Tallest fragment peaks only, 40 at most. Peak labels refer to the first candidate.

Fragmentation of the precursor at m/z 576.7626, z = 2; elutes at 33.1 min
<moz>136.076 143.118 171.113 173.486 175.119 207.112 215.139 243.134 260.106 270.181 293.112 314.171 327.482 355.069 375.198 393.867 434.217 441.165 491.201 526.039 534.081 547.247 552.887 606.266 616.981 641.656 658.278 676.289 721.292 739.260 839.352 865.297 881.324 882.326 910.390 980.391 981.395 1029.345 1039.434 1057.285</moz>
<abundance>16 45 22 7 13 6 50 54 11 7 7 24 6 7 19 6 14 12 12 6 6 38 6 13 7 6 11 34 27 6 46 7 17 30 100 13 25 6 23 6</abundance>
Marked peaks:
175.119 → y1
375.198 → y3
547.247 → y5
676.289 → y6
839.352 → y7
910.390 → y8
1039.434 → y9
243.134 → b2
314.171 → b3
658.278 → y6-H2O
215.139 → a2
293.112 → int. YE
136.076 → immonium Y
Leading candidate: LEAYEGDAER
Estimated confidence: 99%
Formula: C48H73N13O20
Explained intensity: 57%
Backbone bonds with an ion: 7 of 9
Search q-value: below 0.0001
Neutral mass: 1151.511 Da
Order not shown by the fragments: G6-D7, A8-E9

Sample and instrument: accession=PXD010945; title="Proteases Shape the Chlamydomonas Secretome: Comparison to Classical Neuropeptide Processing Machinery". The sample originates from Chlamydomonas reinhardtii. Proteolysis was carried out with trypsin. Which instrument? Orbitrap Fusion.